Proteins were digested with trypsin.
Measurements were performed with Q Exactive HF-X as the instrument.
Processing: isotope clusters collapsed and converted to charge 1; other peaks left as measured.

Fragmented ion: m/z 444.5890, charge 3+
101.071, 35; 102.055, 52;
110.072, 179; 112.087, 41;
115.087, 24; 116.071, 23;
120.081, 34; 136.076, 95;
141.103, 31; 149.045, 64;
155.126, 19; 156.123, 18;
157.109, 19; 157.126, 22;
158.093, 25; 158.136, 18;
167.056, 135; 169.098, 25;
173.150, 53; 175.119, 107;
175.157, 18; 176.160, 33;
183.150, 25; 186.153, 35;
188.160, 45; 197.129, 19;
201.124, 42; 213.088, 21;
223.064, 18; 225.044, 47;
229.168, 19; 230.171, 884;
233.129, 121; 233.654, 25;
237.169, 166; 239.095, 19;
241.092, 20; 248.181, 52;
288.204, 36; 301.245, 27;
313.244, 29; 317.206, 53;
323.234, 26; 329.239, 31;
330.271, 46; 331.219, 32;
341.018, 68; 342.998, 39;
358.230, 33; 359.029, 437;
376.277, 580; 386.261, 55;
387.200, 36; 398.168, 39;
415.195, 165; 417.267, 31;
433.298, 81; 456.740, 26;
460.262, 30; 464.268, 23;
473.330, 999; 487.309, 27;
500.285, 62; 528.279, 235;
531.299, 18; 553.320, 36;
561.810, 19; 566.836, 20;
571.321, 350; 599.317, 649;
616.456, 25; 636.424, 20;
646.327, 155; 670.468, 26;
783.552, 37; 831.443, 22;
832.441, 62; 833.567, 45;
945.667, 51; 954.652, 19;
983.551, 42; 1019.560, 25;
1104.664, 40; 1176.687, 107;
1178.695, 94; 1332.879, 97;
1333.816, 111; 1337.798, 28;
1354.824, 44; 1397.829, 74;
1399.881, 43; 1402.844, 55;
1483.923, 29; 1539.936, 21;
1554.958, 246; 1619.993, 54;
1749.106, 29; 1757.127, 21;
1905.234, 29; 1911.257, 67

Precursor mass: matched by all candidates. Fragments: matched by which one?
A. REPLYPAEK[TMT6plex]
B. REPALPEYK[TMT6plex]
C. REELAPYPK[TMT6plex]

Answer: C, REELAPYPK[TMT6plex]. Matches among the b and y ions: 1 for A, 1 for B and 6 for C.

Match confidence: 0.98
Assigned peaks:
- 102.055: imm. E
- 112.087: imm. R-NH3
- 136.076: imm. Y
- 230.171: cleaved tag
- 237.169: y2++
- 376.277: y1
- 387.200: a3
- 398.168: b3-NH3
- 415.195: b3
- 473.330: y2
- 500.285: a4
- 528.279: b4
- 571.321: a5
- 599.317: b5